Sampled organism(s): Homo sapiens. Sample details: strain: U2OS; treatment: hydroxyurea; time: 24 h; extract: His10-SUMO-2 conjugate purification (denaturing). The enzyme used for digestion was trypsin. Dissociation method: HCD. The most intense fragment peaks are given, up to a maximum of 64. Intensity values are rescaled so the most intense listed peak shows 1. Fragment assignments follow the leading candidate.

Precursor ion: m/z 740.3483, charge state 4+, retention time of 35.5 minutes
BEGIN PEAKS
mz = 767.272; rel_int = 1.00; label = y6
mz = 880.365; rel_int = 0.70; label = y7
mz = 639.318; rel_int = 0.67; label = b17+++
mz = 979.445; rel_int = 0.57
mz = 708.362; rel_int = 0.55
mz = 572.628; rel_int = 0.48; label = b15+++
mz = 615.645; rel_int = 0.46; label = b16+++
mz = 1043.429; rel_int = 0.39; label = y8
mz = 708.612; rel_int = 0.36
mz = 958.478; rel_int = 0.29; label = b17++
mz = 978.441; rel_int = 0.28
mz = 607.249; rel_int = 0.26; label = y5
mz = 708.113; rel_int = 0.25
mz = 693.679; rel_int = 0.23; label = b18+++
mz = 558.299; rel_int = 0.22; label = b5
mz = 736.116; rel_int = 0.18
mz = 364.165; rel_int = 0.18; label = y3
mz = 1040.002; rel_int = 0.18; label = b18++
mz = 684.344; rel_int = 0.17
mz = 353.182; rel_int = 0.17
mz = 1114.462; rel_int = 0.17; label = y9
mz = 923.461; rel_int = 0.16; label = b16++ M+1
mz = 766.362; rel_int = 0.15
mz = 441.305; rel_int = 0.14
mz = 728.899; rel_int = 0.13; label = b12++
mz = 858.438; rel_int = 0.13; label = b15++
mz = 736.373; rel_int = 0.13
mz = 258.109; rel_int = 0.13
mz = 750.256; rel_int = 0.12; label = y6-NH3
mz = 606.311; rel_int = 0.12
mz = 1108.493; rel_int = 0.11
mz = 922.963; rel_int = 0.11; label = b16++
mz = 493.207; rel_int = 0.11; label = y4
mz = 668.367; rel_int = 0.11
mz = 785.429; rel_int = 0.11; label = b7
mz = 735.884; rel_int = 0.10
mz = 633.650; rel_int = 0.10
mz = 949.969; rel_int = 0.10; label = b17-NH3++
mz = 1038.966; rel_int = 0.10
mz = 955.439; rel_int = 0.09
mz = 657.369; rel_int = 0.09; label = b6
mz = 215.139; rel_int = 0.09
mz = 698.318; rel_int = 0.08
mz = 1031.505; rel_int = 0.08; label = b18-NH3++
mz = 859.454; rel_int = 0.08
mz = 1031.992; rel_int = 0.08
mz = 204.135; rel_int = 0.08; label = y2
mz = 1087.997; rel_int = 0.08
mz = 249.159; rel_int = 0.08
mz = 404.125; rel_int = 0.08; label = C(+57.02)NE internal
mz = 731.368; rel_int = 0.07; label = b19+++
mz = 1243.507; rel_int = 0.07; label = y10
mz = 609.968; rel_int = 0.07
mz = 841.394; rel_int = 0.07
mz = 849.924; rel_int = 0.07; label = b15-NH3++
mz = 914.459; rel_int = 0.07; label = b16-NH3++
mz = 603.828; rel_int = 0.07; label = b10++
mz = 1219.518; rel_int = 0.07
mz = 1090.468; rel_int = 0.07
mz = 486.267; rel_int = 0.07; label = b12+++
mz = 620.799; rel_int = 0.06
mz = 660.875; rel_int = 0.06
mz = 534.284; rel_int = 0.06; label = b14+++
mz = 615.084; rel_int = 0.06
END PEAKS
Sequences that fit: {"(+43.01)-RSSALVQHQRIHSGDEAYIC(+57.02)NEC(+57.02)GK": "99%"}
Mods: carbamylation on the N-terminus, carbamidomethylation on C20 and carbamidomethylation on C23
Formula: C120H192N42O42S2
Precursor error: +0.7 ppm
Share of listed intensity explained: 60%
Source protein: Zinc finger protein 397 (ZNF397, Q8NF99)
Protein positions: 492-516
Precursor neutral mass: 2957.364 Da